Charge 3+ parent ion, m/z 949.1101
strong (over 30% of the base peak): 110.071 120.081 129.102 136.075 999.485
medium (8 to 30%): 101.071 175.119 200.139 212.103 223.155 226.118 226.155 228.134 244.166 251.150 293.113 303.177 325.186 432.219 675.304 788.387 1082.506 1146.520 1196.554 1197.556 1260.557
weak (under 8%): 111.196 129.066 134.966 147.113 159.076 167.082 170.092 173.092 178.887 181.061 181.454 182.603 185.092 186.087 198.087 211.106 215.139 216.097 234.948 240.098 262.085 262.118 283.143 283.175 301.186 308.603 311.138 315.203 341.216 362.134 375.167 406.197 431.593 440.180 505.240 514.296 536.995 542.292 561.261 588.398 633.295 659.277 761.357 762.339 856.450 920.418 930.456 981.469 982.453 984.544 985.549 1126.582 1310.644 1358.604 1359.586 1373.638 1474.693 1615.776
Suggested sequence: FNKDQQSAFYEILNM[Oxidation]PNLNEEQR selected as M+1 50%; alternatively FNKDQQ[Deamidated]SAFYEILNM[Oxidation]PNLNEEQR 35%
From protein: Immunoglobulin G-binding protein A (spa, P38507)
Marked peaks (top candidate): 999.485 = y8, 120.081 = immonium F, 136.075 = immonium Y, 303.177 = y2, 175.119 = y1, 788.387 = y6, 675.304 = y5, 1260.557 = y10, 101.071 = immonium Q, 432.219 = y3, 325.186 = internal PNL, 1146.520 = y9, 440.180 = internal FYE, 561.261 = y4, 375.167 = internal LNM[Oxidation], 981.469 = y8-H2O, 1373.638 = y11, 505.240 = b4, 406.197 = internal YEI, 982.453 = y8-NH3, 633.295 = b5, 761.357 = b6, 1358.604 = b11, 341.216 = internal ILN, 1615.776 = y13, 262.118 = b2

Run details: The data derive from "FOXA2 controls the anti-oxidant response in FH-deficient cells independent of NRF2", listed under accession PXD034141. This one is from Mus musculus. Sample details: strain: Fh1fl/fl cell line; material: cells; genotype: wild type (Fh1 floxed); time: 48 hours culture; extract: RIME immunoprecipitation, on-bead tryptic digest. The proteins were cleaved with trypsin. Acquired on Q Exactive HF with HCD.